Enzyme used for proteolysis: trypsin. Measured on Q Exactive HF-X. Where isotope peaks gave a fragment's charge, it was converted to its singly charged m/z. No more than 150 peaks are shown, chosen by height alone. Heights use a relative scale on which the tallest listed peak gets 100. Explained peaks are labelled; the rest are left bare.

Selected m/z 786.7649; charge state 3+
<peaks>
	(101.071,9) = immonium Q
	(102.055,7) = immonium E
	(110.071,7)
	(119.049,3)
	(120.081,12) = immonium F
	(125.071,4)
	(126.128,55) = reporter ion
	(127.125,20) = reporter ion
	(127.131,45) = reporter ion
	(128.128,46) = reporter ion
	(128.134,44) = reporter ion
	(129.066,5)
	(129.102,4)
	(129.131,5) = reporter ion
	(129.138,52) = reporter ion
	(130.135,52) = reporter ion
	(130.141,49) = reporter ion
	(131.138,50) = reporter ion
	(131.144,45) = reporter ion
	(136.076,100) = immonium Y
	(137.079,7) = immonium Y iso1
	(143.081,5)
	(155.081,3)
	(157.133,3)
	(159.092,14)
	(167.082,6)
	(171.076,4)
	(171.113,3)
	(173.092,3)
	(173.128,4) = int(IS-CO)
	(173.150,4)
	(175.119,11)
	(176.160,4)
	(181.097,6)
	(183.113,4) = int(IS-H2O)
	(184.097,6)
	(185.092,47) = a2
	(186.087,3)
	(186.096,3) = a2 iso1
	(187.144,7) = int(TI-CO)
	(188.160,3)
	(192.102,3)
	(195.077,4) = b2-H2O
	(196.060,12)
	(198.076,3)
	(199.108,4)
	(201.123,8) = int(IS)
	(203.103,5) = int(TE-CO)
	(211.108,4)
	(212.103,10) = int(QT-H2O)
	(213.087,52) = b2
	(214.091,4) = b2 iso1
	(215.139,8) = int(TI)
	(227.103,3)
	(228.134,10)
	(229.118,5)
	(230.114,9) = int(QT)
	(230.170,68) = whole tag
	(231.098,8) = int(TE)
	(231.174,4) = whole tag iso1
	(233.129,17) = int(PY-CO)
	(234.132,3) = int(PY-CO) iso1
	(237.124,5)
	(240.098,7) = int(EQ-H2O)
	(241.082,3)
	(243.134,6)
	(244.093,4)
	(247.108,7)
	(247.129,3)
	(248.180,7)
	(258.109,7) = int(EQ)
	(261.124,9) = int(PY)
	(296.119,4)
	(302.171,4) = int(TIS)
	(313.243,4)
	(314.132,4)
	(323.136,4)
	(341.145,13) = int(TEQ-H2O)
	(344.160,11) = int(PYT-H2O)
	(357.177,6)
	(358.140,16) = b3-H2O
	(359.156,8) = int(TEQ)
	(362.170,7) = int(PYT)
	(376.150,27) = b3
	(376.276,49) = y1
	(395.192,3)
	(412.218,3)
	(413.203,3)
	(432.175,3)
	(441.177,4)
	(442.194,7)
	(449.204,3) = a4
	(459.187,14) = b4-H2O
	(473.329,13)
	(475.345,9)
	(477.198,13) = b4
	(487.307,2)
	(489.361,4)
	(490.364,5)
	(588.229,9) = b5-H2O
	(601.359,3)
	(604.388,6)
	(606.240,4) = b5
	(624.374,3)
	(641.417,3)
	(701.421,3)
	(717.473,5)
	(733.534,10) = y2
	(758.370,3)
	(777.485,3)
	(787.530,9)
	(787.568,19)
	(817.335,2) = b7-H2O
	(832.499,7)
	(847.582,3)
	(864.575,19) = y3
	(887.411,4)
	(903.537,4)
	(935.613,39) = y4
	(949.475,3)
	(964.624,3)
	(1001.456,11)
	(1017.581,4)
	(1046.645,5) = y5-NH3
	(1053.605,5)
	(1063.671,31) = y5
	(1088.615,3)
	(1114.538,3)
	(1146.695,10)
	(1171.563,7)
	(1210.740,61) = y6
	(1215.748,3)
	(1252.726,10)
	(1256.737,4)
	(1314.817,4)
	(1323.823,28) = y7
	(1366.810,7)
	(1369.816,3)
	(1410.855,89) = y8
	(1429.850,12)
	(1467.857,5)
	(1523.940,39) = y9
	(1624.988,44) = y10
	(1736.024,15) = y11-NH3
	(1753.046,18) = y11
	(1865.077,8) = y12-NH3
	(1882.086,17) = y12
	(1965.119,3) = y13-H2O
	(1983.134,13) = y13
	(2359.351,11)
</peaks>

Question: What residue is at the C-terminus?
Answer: Lysine, symbol K.

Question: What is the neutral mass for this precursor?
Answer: Evaluating 3 × (m/z − 1.00728) gives 2357.273 Da.

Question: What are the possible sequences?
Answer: DPYTEQTISLFQAMK[TMT6plex]K[TMT6plex]
Confidence in the match: 99%

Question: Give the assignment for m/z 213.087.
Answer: m/z 213.087 is b2: the first 2 residues (DP), charge 1+.

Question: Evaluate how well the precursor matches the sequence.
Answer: Referenced to the computed m/z of 786.7642, the error is +0.9 ppm.

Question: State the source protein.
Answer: Plectin (PLEC, Q15149), residues 3910 to 3925.

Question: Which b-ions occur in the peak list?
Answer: b2, b3, b4 and b5.